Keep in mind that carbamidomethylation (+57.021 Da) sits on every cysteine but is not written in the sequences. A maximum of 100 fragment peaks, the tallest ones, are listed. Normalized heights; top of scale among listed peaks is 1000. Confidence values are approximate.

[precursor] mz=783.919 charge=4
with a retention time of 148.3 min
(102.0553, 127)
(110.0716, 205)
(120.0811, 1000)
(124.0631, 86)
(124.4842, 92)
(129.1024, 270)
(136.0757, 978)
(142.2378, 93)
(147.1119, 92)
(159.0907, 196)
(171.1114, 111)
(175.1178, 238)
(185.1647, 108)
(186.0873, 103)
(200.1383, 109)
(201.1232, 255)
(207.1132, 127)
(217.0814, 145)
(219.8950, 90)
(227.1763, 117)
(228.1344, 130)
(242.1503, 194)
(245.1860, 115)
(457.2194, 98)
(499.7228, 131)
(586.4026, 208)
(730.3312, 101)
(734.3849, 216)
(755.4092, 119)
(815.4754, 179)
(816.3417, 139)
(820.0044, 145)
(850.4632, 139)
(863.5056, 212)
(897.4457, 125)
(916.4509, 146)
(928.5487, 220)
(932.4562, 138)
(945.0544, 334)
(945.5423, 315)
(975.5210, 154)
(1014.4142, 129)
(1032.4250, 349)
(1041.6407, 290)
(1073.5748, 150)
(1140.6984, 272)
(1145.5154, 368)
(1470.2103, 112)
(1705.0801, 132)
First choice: FSDSHELSELVYSASNLLVLLNDGILRK
Reliability: probable, 90%
Competing matches: -
Calculated mass: 3131.6503 Da; Intensity explained: 66%; Cleavages seen: 12 of 27; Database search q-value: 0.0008; Species: Mus musculus; Precursor neutral mass: 3131.647 Da; Order not shown by the fragments: F1-L7, S8-E9, A14-L18, N22-D23, G24-R27
Matched peaks:
mz,ion
147.11,y1
586.40,y5
815.48,y7
928.55,y8
1041.64,y9
1140.70,y10
820.00,y15²⁺
863.51,y16²⁺
945.05,y17²⁺
816.34,b7
1032.43,b9
1145.52,b10
129.10,y1-H2O
200.14,y3-NH3²⁺
1014.41,b9-H2O
207.11,a2
171.11,int GI
201.12,int LS
217.08,int SE
227.18,int LL
228.13,int NL
102.06,imm(E)
110.07,imm(H)
120.08,imm(F)
136.08,imm(Y)

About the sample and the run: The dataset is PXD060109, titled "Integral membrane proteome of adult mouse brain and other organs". Organism of origin: Mus musculus. Experimental condition: genotype: wild type; material: spleen; extract: integral membrane fraction (carbonate-extracted); time: adult. The digestion used trypsin.